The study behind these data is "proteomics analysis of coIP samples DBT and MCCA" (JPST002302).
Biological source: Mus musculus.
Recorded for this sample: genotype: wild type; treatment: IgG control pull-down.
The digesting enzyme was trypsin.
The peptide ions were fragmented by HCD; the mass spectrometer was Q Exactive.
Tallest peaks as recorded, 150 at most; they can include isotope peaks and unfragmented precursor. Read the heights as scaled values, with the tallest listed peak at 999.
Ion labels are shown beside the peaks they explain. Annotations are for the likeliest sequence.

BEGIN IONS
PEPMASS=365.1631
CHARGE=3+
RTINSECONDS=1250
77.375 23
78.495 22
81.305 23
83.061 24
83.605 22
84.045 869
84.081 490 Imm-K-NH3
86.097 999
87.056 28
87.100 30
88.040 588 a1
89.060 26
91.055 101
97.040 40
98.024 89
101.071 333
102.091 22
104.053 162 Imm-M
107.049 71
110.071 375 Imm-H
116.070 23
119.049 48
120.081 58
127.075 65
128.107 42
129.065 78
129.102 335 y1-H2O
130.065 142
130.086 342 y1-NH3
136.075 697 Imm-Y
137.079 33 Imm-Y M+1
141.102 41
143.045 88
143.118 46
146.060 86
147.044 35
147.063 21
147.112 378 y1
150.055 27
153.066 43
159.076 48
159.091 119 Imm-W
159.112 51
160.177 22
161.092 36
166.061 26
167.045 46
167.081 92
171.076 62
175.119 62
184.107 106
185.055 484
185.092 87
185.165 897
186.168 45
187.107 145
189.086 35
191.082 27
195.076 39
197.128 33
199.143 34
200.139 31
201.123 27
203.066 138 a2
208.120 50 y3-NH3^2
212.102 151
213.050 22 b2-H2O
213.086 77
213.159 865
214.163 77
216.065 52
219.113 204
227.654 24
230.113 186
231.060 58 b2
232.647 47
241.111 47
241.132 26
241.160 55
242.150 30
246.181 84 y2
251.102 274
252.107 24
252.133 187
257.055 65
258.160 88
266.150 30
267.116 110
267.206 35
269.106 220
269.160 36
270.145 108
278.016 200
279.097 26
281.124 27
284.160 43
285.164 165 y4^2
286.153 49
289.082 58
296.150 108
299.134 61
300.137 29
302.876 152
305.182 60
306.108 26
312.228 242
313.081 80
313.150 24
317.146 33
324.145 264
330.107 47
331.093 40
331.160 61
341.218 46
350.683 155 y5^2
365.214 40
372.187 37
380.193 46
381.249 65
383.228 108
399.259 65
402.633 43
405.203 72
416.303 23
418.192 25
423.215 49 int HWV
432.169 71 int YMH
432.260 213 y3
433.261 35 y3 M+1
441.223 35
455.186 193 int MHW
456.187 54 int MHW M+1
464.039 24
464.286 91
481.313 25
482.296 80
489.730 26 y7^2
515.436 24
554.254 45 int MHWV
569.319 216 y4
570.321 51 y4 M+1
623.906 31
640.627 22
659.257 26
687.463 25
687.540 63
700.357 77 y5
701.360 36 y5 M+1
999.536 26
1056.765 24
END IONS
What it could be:
* DDYMHWVK, probability 0.99
Modifications: none | Formula: C50H68N12O14S | Calculated monoisotopic mass: 1092.4699 Da | Error: -2.2 ppm | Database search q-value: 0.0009